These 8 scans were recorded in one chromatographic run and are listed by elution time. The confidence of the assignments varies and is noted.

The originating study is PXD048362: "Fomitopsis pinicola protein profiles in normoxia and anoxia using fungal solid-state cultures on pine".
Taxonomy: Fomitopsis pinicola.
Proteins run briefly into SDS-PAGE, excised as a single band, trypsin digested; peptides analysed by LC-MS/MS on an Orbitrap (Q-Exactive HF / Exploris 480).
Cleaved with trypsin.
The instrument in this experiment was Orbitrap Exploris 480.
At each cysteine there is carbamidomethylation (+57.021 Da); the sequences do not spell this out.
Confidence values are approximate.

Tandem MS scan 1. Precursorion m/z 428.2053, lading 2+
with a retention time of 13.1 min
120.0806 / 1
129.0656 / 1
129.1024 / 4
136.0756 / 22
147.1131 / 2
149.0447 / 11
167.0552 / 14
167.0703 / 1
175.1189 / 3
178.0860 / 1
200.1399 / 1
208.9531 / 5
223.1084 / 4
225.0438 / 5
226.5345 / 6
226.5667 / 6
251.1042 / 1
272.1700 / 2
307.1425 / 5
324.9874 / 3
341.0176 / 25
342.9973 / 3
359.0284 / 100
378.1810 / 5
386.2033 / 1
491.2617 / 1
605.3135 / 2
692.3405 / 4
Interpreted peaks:
  147.1131 y1
  307.1425 y2
  378.1810 y3
  491.2617 y4
  605.3135 y5
  692.3405 y6
  251.1042 b2
  129.1024 y1-H2O
  223.1084 a2
  136.0756 Imm-Y
Peptide call: YSNIACK (prob. 99%)
Error: +0.5 ppm
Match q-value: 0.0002
Measured neutral mass: 854.396 Da

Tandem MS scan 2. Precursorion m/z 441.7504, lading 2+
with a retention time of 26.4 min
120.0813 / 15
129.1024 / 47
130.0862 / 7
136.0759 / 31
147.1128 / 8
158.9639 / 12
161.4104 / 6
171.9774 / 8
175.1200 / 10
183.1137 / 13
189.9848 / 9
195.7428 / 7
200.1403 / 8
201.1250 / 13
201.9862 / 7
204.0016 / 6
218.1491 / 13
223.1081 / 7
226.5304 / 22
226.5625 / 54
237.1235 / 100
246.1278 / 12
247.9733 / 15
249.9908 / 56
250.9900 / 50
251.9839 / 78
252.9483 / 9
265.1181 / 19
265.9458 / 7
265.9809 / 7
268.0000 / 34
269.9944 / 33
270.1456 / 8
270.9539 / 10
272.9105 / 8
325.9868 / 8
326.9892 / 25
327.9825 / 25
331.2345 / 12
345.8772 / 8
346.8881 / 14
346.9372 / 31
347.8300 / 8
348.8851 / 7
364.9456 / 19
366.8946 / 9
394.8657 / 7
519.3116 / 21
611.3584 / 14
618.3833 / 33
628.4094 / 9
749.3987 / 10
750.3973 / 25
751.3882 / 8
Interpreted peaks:
  147.1128 y1
  218.1491 y2
  331.2345 y3
  519.3116 y5
  618.3833 y6
  265.1181 b2
  129.1024 y1-H2O
  130.0862 y1-NH3
  200.1403 y2-H2O
  201.1250 y2-NH3
  237.1235 a2
  136.0759 Imm-Y
Peptide call: TYVTSLAK (prob. 99%)
Error: +0.5 ppm
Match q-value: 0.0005
Measured neutral mass: 881.486 Da

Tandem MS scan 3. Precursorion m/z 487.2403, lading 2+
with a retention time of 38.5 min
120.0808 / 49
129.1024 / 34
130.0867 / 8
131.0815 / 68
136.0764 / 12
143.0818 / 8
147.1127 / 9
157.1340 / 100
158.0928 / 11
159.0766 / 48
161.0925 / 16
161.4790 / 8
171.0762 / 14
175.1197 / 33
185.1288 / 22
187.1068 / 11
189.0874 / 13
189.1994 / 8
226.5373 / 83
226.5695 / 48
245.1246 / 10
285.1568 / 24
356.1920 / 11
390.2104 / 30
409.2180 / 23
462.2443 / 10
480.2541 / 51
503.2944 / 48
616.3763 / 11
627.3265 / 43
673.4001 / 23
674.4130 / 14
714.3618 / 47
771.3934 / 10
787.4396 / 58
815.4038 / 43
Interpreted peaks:
  175.1197 y1
  409.2180 y3
  480.2541 y4
  627.3265 y5
  714.3618 y6
  815.4038 y7
  159.0766 b2
  158.0928 y1-NH3
  245.1246 y2-NH3
  462.2443 y4-H2O
  131.0815 a2
  161.0925 internal TS-CO
  171.0762 internal TS-H2O
  189.0874 internal TS
  120.0808 Imm-F
Peptide call: SATSFAFSR (prob. 99%)
Error: -0.5 ppm
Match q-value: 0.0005
Measured neutral mass: 972.466 Da
Probably co-isolated: AINGLLASGR (2+), giving b2 185.1288, b4 356.1920, y4 390.2104, y5 503.2944, y6 616.3763, y7 673.4001, y8 787.4396

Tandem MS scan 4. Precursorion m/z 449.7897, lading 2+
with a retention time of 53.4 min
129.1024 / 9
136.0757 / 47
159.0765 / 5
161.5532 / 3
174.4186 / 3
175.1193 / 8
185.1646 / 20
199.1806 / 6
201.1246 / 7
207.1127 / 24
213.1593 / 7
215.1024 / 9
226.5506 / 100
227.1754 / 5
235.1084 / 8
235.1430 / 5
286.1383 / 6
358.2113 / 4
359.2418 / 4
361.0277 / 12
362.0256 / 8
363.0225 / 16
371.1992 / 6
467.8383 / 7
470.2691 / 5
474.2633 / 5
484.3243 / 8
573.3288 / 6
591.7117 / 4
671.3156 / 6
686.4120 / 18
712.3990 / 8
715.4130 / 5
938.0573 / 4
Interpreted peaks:
  175.1193 y1
  359.2418 y3
  474.2633 y4
  573.3288 y5
  686.4120 y6
  213.1593 b2
  185.1646 a2
Peptide call: VIIVDAIR (prob. 99%)
Error: +0.1 ppm
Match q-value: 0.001
Measured neutral mass: 897.565 Da

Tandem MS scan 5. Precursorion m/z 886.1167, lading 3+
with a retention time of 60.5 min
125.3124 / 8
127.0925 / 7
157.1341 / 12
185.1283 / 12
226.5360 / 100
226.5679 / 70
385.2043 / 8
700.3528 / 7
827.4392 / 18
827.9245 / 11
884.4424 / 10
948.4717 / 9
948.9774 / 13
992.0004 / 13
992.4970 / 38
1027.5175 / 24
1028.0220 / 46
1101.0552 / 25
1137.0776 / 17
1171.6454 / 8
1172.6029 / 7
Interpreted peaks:
  827.4392 y16²⁺
  884.4424 y17²⁺
  948.4717 y18²⁺
  992.0004 y19²⁺
  1027.5175 y20²⁺
  1101.0552 y21²⁺
  185.1283 b2
  385.2043 b4
  157.1341 a2
  948.9774 y18²⁺ iso1
  1028.0220 y20²⁺ iso1
Peptide call: ALEAAFASQNPSAALEAEGRPTEAVR (prob. 90%)
Error: +1.1 ppm
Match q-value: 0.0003
Measured neutral mass: 2655.328 Da

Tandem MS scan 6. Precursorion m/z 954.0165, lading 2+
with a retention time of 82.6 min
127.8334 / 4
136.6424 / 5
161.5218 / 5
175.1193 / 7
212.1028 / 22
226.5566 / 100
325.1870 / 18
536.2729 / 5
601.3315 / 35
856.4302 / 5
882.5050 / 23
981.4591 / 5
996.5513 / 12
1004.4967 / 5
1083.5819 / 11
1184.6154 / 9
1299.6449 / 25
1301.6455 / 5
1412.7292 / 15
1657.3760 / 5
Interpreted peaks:
  175.1193 y1
  601.3315 y5
  882.5050 y8
  996.5513 y9
  1083.5819 y10
  1184.6154 y11
  1299.6449 y12
  1412.7292 y13
  212.1028 internal PN
  325.1870 internal PNL
Peptide call: AVPNLLDTSNPALPTLDR (prob. 90%)
Error: +1.3 ppm
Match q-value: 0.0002
Measured neutral mass: 1906.018 Da

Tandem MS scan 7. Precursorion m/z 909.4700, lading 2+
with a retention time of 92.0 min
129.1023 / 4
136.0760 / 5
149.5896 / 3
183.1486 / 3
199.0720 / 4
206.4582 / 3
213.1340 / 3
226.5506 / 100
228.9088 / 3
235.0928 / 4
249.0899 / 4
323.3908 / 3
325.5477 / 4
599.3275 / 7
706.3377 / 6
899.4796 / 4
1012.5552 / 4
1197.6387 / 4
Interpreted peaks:
  235.0928 y2
  899.4796 b9
  1012.5552 b10
  1197.6387 b12
  599.3275 b12²⁺
Peptide call: VLKESGGDLINAIMAASE (prob. 60%); alternatively none of these (prob. 40%)
Measured neutral mass: 1816.925 Da

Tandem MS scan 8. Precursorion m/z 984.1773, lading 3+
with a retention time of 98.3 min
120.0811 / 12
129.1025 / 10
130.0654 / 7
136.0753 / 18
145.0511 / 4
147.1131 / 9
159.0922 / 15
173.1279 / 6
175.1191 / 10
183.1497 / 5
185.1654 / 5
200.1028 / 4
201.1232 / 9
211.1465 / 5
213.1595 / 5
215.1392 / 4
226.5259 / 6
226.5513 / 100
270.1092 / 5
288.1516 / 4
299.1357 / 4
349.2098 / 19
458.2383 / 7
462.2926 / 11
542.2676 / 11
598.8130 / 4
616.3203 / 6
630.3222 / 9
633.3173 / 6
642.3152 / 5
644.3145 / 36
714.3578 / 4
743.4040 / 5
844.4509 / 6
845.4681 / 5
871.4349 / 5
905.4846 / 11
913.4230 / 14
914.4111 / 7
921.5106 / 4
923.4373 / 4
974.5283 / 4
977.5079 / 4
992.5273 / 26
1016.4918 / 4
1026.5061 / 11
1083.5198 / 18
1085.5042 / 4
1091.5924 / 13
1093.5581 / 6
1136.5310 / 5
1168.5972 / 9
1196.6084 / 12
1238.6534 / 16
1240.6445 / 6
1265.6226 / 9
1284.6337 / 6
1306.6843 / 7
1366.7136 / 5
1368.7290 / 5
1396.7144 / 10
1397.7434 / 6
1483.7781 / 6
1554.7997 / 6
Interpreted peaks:
  147.1131 y1
  349.2098 y3
  462.2926 y4
  905.4846 y8
  992.5273 y9
  1091.5924 y10
  1238.6534 y11
  1366.7136 y12
  1554.7997 y14
  458.2383 b4
  644.3145 b5
  913.4230 b8
  1026.5061 b9
  1083.5198 b10
  542.2676 b10²⁺
  1196.6084 b11
  598.8130 b11²⁺
  642.3152 b12²⁺
  1396.7144 b13
  1483.7781 b14
  129.1025 y1-H2O
  974.5283 y9-H2O
  1265.6226 b12-H2O
  633.3173 b12-H2O²⁺
  616.3203 a5
  1368.7290 a13
  173.1279 internal IS-CO
  201.1232 internal IS
  215.1392 internal IT
  270.1092 internal PGD
  120.0811 Imm-F
  159.0922 Imm-W
Peptide call: DRSVWPGDLGISLSTQFVSTNDIITTK (prob. 99%)
Error: +0.6 ppm
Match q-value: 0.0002
Measured neutral mass: 2949.510 Da